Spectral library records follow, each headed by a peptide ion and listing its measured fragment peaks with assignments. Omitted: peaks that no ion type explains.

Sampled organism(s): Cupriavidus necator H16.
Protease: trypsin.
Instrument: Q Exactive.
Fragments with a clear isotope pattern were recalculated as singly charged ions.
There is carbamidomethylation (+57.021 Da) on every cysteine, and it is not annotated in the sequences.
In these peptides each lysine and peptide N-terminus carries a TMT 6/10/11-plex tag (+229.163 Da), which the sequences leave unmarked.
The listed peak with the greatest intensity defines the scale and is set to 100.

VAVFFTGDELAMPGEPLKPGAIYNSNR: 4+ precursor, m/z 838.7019
120.082 33 F immonium
136.077 11 Y immonium
175.120 27 y1
230.172 50 whole tag
274.105 13 int TGD
284.126 14 int PGE
400.278 15 b2
499.346 32 b3
646.414 38 b4
793.483 33 b5
851.521 18 int PGEPLK
876.521 15 b6-H2O
894.533 25 b6
991.497 41 y9
1066.579 18 b8
1195.623 38 b9
1308.706 13 b10
1558.894 47 y12
1744.962 12 y14
1842.013 100 y15
1973.052 16 y16
2044.083 13 y17
Match confidence: secure